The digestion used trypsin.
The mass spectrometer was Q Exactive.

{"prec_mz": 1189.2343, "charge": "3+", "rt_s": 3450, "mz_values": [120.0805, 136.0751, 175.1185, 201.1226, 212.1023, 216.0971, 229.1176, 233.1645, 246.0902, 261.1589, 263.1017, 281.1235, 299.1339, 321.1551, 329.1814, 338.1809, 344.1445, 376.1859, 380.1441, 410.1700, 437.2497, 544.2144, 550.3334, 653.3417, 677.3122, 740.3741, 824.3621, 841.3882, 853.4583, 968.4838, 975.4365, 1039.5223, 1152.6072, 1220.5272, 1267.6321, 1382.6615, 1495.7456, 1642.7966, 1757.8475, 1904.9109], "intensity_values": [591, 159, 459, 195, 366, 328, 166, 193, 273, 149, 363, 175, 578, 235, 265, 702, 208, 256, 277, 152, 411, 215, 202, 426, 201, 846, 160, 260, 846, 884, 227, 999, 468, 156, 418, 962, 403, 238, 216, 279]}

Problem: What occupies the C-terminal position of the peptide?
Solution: That is arginine (R).

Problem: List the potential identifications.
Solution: MNPNSPSITYDISQLFDFIDDLADLSCLVYR, 99%

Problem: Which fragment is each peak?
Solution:
F immonium	120.08
Y immonium	136.08
y1	175.12
int(SI)	201.12
int(NP)	212.10
int(SQ)	216.10
int(DI)	229.12
int(LF-CO)	233.16
b2	246.09
int(LF)	261.16
int(FD)	263.10
int(PNS-H2O)	281.12
int(PNS)	299.13
y2-NH3	321.16
int(ISQ)	329.18
y2	338.18
int(IDD)	344.14
int(LFD)	376.19
int(TYD)	380.14
int(FDF)	410.17
y3	437.25
b5	544.21
y4	550.33
y5	653.34
int(PSITYD)	677.31
y6	740.37
b8-NH3	824.36
b8	841.39
y7	853.46
y8	968.48
y9	1039.52
y10	1152.61
b11	1220.53
y11	1267.63
y12	1382.66
y13	1495.75
y14	1642.80
y15	1757.85
y16	1904.91